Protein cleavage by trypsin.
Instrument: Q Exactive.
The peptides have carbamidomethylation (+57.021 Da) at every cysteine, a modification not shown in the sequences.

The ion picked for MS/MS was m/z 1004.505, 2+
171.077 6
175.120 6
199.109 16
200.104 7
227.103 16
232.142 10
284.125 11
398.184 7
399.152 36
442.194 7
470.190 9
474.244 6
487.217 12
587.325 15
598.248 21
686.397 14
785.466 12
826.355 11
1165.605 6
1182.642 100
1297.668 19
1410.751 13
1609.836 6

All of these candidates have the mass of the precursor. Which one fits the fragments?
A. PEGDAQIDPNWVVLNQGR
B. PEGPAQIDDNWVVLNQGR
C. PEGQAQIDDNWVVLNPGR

A, PEGDAQIDPNWVVLNQGR.

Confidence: secure
Annotated peaks:
y1 175.12
a2 199.11
internal-AQ 200.10
b2 227.10
y2 232.14
b3 284.13
internal-PNW 398.18
b4 399.15
a5 442.19
b5 470.19
y4 474.24
y5 587.33
b6 598.25
y6 686.40
y7 785.47
b8 826.36
y10-NH3 1165.61
y10 1182.64
y11 1297.67
y12 1410.75
y14 1609.84